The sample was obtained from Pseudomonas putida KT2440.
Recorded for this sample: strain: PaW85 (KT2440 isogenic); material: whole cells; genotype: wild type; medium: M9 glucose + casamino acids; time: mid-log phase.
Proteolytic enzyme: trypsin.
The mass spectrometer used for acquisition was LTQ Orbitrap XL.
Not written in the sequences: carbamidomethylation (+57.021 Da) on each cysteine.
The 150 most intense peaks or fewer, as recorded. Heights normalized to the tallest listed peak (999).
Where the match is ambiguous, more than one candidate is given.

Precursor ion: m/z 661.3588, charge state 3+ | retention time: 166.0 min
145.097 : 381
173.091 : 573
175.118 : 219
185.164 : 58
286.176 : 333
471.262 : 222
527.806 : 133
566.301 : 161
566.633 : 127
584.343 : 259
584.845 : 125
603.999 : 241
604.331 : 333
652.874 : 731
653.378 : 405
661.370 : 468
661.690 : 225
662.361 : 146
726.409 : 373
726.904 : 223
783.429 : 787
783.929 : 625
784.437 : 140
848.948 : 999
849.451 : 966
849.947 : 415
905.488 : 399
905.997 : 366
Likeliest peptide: TAIMNFHLLPGDRLVER
Probability correct: 99%
Other candidates: none in contention
PTMs: none
Formula: C88H144N26O24S
Monoisotopic mass: 1981.0568 Da
Error: -1.1 ppm
Matched intensity: 91%
Protein match: Transcriptional regulator, GntR family (PP_3649, Q88GR9)
Location: 29-45
Protein's organism: Pseudomonas putida
Observed mass: 1981.055 Da
Fragment annotation: 145.097 is a(2), 173.091 is b(2), 175.118 is y(1), 286.176 is b(3), 471.262 is y(8)^2+, 527.806 is y(9)^2+, 566.301 is y(14)^3+, 566.633 is y(14)^3+ isotope, 584.343 is y(10)^2+, 584.845 is y(10)^2+ isotope, 603.999 is y(15)^3+, 604.331 is y(15)^3+ isotope, 652.874 is y(11)^2+, 653.378 is y(11)^2+ isotope, 726.409 is y(12)^2+, 726.904 is y(12)^2+ isotope, 783.429 is y(13)^2+, 783.929 is y(13)^2+ isotope, 784.437 is y(13)^2+ 2nd isotope, 848.948 is y(14)^2+, 849.451 is y(14)^2+ isotope, 849.947 is y(14)^2+ 2nd isotope, 905.488 is y(15)^2+, 905.997 is y(15)^2+ isotope